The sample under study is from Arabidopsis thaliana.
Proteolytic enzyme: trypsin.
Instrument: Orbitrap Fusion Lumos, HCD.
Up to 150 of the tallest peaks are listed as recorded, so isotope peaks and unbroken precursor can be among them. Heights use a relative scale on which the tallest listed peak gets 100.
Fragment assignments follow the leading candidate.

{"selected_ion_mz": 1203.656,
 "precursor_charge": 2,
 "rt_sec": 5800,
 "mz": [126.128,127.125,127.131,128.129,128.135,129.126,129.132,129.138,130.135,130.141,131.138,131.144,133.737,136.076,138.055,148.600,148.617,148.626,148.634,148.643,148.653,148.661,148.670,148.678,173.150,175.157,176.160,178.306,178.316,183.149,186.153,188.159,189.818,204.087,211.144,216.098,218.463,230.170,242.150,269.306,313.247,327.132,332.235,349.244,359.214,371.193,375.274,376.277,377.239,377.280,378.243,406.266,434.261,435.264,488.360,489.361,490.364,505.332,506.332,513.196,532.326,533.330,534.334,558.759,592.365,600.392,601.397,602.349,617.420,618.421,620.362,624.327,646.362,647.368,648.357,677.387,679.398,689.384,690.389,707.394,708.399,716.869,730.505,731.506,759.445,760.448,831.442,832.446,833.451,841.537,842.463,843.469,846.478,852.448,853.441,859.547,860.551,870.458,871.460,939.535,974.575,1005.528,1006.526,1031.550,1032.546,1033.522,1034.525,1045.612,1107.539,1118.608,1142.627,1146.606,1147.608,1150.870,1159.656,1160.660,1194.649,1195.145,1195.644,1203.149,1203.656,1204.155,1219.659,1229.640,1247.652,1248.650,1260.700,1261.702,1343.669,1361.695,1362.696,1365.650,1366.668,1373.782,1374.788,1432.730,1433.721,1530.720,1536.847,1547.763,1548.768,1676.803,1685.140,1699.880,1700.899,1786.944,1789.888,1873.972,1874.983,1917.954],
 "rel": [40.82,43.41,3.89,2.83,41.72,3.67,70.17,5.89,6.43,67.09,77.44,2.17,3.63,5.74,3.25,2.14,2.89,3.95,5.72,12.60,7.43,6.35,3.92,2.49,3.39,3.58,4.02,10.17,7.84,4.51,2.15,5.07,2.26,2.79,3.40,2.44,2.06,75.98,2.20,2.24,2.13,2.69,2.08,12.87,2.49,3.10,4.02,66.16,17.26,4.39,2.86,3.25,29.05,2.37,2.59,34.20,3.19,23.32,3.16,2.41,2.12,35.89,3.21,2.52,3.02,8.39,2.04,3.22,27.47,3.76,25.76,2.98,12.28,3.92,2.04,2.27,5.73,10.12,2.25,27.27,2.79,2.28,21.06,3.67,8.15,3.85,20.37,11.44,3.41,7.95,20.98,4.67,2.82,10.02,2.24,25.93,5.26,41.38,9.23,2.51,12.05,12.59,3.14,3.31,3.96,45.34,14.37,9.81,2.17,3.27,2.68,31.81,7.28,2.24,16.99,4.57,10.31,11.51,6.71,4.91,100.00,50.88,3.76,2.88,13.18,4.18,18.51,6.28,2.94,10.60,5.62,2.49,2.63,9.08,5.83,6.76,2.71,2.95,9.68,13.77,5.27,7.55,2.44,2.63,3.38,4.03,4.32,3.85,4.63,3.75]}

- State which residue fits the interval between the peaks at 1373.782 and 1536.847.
  Observed difference: 163.065. Matching residue: tyrosine (Y). Residue mass: 163.063.

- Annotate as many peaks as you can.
  y1 +K(+229.16) at 376.28, y2 +I at 489.36, y3 +Q at 617.42, y4 +L at 730.51, y5 +E at 859.55, y6 +D at 974.58, y7 +A at 1045.61, y8 +N at 1159.66, y9 +T at 1260.70, y10 +L at 1373.78, y11 +Y at 1536.85, y13 +SY at 1786.94, y14 +S at 1873.97, b1 +(+229.16)-F at 377.24, b2 +G at 434.26, b3 +V at 533.33, b4 +S at 620.36, b5 +S at 707.39, b6 +Y at 870.46, b7 +Y at 1033.52, b8 +L at 1146.61, b9 +T at 1247.65, b10 +N at 1361.70, b11 +A at 1432.73, b12 +D at 1547.76, b13 +E at 1676.80, b14 +L at 1789.89, b15 +Q at 1917.95, y3-NH3 at 600.39, y5-H2O at 841.54, y8-NH3 at 1142.63, b4-H2O at 602.35, b5-H2O at 689.38, b6-H2O at 852.45, b9-H2O at 1229.64, a1 at 349.24, a2 at 406.27, a3 at 505.33, a4 at 592.37, a5 at 679.40, a6 at 842.46, a7 at 1005.53, a8 at 1118.61, a9 at 1219.66, precursor-H2O++ at 1194.65, precursor++ at 1203.66, internal TN at 216.10, internal LQ at 242.15, internal YY at 327.13, internal ELQ at 371.19, imm Y at 136.08, intact tag at 230.17, tag reporter at 126.13, tag reporter at 127.13, tag reporter at 127.13, tag reporter at 128.13, tag reporter at 128.14, tag reporter at 129.13, tag reporter at 129.13, tag reporter at 129.14, tag reporter at 130.14, tag reporter at 130.14, tag reporter at 131.14, tag reporter at 131.14, y1 iso1 at 377.28, b1 iso1 at 378.24, b2 iso1 at 435.26, y2 iso1 at 490.36, a3 iso1 at 506.33, b3 iso1 at 534.33, y3-NH3 iso1 at 601.40, y3 iso1 at 618.42, b5-H2O iso1 at 690.39, b5 iso1 at 708.40, y4 iso1 at 731.51, a6 iso1 at 843.47, y5 iso1 at 860.55, b6 iso1 at 871.46, a7 iso1 at 1006.53, b7 iso1 at 1034.53, b8 iso1 at 1147.61, y8 iso1 at 1160.66, precursor-H2O++ iso1 at 1195.15, precursor-H2O++ iso2 at 1195.64, precursor++ iso1 at 1204.16, b9 iso1 at 1248.65, y9 iso1 at 1261.70, b10 iso1 at 1362.70, y10 iso1 at 1374.79, b12 iso1 at 1548.77, y14 iso1 at 1874.98

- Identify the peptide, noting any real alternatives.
  (+229.16)-FGVSSYYLTNADELQIK(+229.16)
Reliability: 99%

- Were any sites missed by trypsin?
  Missed cleavages: none.